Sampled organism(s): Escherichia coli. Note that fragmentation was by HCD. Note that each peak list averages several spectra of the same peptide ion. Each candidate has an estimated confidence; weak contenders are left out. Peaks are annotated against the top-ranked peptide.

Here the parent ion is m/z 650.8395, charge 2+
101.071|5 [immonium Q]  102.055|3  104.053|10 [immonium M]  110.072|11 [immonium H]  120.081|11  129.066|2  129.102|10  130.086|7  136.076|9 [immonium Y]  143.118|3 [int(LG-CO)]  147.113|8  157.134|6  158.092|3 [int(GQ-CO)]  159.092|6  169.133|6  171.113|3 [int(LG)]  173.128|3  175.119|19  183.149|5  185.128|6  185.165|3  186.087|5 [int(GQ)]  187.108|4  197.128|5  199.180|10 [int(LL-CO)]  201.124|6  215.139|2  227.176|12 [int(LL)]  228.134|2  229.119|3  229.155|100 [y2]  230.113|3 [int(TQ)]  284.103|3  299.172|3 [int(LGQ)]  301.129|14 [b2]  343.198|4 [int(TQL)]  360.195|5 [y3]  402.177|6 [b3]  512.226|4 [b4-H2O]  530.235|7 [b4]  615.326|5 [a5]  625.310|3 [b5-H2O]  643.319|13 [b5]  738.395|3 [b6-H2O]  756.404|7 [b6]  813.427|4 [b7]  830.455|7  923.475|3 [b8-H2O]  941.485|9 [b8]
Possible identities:
- YHTQLLGQMPL - 99%
Calculated mass: 1299.6645 Da
Matched intensity: 67%
Species: Escherichia coli
Order not shown by the fragments: Y1-H2, P10-L11